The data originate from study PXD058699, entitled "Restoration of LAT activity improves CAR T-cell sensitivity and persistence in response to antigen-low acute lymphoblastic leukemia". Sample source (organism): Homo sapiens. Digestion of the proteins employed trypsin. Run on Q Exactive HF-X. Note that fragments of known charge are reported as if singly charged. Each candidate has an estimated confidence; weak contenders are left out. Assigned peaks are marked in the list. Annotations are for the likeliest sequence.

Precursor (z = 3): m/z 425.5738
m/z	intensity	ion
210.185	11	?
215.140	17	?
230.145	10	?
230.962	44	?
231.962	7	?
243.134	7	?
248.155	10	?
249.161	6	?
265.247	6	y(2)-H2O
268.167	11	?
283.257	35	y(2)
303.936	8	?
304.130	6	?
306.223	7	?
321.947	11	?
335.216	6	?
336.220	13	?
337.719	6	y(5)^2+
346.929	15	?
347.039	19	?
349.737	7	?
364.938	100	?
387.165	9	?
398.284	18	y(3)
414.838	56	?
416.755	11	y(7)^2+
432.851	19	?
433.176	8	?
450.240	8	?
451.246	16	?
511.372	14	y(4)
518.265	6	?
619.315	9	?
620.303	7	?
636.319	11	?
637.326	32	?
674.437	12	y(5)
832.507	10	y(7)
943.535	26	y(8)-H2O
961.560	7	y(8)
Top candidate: EAIEGTYIDK(+4.03)K(+4.03)
ID confidence: 99%
Elemental formula: C56H83[2H]8N13O20 | Monoisotopic mass: 1273.7005 Da | Precursor mass error: -0.8 ppm | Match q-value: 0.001 | Protein: Small ribosomal subunit protein uS17 (RPS11, P62280) | Protein positions: 49-59